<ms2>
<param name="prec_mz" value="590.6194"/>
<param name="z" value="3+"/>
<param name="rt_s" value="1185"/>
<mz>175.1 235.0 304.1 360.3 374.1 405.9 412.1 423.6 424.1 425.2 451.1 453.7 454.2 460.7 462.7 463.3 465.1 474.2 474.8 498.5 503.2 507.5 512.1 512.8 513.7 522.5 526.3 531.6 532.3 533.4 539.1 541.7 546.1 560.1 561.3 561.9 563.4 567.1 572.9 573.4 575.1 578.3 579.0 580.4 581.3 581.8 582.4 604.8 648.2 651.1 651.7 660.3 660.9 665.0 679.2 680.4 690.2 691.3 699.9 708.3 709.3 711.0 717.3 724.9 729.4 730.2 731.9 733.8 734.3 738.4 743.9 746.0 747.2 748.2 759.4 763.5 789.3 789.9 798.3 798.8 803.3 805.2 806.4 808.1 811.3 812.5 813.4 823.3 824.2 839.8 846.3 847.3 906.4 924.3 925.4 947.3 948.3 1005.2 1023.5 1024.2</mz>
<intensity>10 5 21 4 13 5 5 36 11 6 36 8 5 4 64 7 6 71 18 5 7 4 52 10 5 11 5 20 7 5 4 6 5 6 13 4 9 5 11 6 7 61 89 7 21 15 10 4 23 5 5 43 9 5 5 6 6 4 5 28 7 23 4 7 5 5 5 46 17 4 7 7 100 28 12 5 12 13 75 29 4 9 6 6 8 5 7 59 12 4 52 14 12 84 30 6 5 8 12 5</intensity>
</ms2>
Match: HPAVEGGVVTDEQFER, probability 99%
Mods: none | Formula: C76H116N22O27 | Monoisotopic mass: 1768.8380 Da | Error: -0.9 ppm | Intensity explained: 66% | Backbone bonds with an ion: 10 of 15 | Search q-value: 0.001 | From protein: Taxis protein CheF1 (cheF1, B0R4J3) | Measured neutral mass: 1768.836 Da | Order taken from the database: H1-P2, A3-G7
Interpreted peaks:
y1 +R 175.1
y2 +E 304.1
y3 +F 451.1
y4 +Q 579.0
y5 +E 708.3
y6 +D 823.3
y7 +T 924.3
y7²⁺ 462.7
y8 +V 1023.5
y8²⁺ 512.1
b2 +HP 235.0
b7 648.2
b8 +V 747.2
b8²⁺ 374.1
b9 +V 846.3
b9²⁺ 423.6
b10 +T 947.3
b10²⁺ 474.2
b11²⁺ +D 531.6
b13²⁺ +EQ 660.3
b14²⁺ +F 733.8
b15²⁺ +E 798.3
y5-H2O 690.2
y6-H2O 805.2
y10-H2O²⁺ 581.3
y14-H2O²⁺ 759.4
b15-H2O²⁺ 789.3
y5 13C 709.3
b8 13C 748.2
y6 13C 824.2
b9 13C 847.3
y7 13C 925.4
b10 13C 948.3

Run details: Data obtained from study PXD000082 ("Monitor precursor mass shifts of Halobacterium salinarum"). Species listed for the study: Halobacterium salinarum and Homo sapiens. The study monitors systematic precursor mass shifts in high-resolution LC-MS/MS proteomics data, using tryptic digests of Halobacterium salinarum NRC-1 lysates, including a gas vesicle-depleted lysate, and human lung adenocarcinoma cell line lysates. This run is a gas vesicle-depleted lysate of H. salinarum NRC-1. Recorded for this sample: strain: NRC-1; material: gas vesicle-depleted cell lysate; medium: complex Halobacterium medium with trace metals (CM+). Proteins were proteolysed with trypsin. MS2 spectra: CID, acquired on LTQ Orbitrap. Fragments were measured at unit resolution, so match them within 0.5 m/z.